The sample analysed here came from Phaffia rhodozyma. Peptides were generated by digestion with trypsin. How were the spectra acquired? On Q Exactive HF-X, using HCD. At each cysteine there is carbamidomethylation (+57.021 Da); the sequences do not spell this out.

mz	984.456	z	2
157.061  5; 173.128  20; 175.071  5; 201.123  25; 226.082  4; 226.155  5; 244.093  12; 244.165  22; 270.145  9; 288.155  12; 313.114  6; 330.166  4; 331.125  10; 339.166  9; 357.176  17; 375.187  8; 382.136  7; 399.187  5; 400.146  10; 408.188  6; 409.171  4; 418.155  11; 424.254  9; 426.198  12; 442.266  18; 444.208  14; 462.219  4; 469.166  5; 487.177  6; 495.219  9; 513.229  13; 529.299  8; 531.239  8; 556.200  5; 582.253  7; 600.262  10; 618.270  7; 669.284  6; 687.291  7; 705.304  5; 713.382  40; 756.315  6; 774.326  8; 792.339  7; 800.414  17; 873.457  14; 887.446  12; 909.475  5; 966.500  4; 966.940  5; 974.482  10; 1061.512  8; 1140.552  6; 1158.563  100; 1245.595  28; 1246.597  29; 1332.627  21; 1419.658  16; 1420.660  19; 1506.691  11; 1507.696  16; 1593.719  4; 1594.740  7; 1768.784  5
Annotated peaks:
* 244.165 = y2
* 442.266 = y4
* 529.299 = y5
* 713.382 = y7
* 800.414 = y8
* 887.446 = y9
* 974.482 = y10
* 1061.512 = y11
* 1158.563 = y12
* 1245.595 = y13
* 1332.627 = y14
* 1419.658 = y15
* 1506.691 = y16
* 1593.719 = y17
* 201.123 = b2
* 288.155 = b3
* 375.187 = b4
* 462.219 = b5
* 226.155 = y2-H2O
* 424.254 = y4-H2O
* 1140.552 = y12-H2O
* 270.145 = b3-H2O
* 357.176 = b4-H2O
* 444.208 = b5-H2O
* 531.239 = b6-H2O
* 618.270 = b7-H2O
* 705.304 = b8-H2O
* 792.339 = b9-H2O
* 173.128 = a2
* 157.061 = internal-SS-H2O
* 175.071 = internal-SS
* 1246.597 = y13 M+1
* 1420.660 = y15 M+1
* 1507.696 = y16 M+1
Candidate peptides:
* SLSSSSSSSPSSSSPSSPTPK	99%
Elemental formula: C78H130N22O37
Calculated monoisotopic mass: 1966.8967 Da
Intensity explained: 71%
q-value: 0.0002
Neutral mass: 1966.897 Da